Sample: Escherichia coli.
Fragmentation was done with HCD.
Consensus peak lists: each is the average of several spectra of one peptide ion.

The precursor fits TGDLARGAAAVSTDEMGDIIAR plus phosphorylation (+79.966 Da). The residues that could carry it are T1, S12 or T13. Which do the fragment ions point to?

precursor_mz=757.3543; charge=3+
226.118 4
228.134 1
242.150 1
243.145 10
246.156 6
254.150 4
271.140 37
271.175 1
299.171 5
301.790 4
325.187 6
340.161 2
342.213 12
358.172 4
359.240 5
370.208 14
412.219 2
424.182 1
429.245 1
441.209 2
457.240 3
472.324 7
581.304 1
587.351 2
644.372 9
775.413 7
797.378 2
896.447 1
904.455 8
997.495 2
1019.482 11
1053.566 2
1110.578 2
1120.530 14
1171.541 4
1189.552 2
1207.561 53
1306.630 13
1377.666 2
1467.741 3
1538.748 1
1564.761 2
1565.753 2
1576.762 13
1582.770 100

The assignment to T1 agrees with y11+ at 1207.561, y12+ at 1306.630 and y16+ at 1576.762, while the assignment to S12 does not. Localization to T1 is in line with y10+ at 1120.530, y11+ at 1207.561 and y16+ at 1576.762; localization to T13 is not. The modification is located at T1, i.e. T[Phospho]GDLARGAAAVSTDEMGDIIAR.

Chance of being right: 99%
What each peak is: y2+ 246.156, y3+ 359.240, y4+ 472.324, y5+ 587.351, y6+ 644.372, y7+ 775.413, y8+ 904.455, y9+ 1019.482, y10+ 1120.530, y11+ 1207.561, y12+ 1306.630, y13+ 1377.666, y16+ 1576.762, y3-NH3+ 342.213, y11-H2O+ 1189.552, internal AAV 242.150, internal GAAA 271.140